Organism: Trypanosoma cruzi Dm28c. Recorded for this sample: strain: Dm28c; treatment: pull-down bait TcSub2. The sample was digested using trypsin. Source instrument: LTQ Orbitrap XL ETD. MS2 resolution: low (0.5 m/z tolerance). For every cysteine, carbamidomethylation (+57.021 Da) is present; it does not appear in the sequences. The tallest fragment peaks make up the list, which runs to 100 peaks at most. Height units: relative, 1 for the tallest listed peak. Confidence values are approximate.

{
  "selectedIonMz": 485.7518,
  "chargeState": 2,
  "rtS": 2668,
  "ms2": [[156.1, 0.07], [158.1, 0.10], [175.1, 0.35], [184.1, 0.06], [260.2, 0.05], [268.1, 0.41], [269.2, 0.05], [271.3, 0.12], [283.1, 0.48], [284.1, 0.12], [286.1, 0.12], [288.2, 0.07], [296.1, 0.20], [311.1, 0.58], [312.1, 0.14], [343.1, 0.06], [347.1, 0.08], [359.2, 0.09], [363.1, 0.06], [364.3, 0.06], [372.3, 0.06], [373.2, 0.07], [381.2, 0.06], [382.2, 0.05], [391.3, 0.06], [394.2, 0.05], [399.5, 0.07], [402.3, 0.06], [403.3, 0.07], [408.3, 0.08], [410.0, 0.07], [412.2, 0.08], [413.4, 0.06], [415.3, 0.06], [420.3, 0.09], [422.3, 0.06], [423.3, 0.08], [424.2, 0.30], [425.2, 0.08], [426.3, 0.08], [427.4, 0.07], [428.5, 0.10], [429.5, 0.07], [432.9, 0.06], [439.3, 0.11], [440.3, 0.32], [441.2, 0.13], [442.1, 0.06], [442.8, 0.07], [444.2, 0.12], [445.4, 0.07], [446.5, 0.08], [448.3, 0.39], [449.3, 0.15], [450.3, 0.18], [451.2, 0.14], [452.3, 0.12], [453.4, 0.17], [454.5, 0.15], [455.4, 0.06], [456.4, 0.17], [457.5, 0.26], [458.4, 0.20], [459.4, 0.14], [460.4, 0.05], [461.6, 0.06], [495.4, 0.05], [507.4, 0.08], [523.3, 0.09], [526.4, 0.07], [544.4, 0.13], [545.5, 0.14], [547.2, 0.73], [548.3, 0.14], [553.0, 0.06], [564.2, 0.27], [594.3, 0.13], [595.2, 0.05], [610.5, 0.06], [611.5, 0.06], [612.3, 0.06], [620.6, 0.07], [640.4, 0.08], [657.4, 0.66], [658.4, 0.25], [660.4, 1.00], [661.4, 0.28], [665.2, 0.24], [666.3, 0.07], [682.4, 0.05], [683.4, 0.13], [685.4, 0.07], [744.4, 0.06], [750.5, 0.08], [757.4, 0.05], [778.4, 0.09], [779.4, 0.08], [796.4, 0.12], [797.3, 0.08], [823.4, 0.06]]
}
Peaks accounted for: 175.1 = y1 +R; 347.1 = y3 +DG; 448.3 = y4 +T; 547.2 = y5 +V; 660.4 = y6 +I; 823.4 = y7 +Y; 311.1 = b2 +FY; 424.2 = b3 +I; 523.3 = b4 +V; 796.4 = b7 +TDG; 158.1 = y1-NH3; 778.4 = b7-H2O; 283.1 = a2; 425.2 = b3 isotope; 449.3 = y4 isotope; 548.3 = y5 isotope; 661.4 = y6 isotope; 797.3 = b7 isotope
Candidates, best first:
- FYIVTDGR, 95%
PTMs: none; Molecular formula: C45H67N11O13; Calculated monoisotopic mass: 969.4920 Da; Precursor error: -3.0 ppm; Matched intensity: 36%; Bond coverage: 6 of 7; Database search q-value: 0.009; Organism: Trypanosoma cruzi; Observed mass: 969.489 Da